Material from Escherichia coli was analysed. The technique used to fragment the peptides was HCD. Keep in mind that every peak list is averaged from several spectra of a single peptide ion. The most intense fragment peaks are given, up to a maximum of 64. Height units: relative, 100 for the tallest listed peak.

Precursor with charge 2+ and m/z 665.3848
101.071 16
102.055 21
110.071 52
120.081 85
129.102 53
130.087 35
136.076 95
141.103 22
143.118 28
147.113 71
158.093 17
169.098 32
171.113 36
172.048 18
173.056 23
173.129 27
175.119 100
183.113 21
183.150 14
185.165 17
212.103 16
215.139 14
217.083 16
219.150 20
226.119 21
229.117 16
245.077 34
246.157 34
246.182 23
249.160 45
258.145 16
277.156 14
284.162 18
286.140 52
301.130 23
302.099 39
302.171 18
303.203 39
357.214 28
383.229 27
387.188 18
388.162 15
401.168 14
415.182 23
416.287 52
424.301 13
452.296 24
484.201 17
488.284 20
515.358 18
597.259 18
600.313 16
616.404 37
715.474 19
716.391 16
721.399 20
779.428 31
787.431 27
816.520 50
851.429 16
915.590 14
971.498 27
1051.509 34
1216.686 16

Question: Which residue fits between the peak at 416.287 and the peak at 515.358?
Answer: The distance between the peaks is 99.071, which fits the residue mass of valine (V), 99.068.

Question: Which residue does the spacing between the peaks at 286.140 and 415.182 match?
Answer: It works out to 129.042, which fits glutamate (E) (residue mass 129.043).

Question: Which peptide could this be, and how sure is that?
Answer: IGDEVTVTVLGVK, 99%

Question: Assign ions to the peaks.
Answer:
102.055 → imm E
129.102 → y1-H2O
130.087 → y1-NH3
143.118 → a2
147.113 → y1
171.113 → b2
246.182 → y2
258.145 → a3
284.162 → internal-TVT-H2O
286.140 → b3
302.099 → internal-GDE
302.171 → internal-TVT
303.203 → y3
387.188 → a4
401.168 → internal-GDEV
415.182 → b4
416.287 → y4
515.358 → y5
616.404 → y6
715.474 → y7
816.520 → y8
915.590 → y9
1216.686 → y12

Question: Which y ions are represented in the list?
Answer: y1, y2, y3, y4, y5, y6, y7, y8, y9 and y12.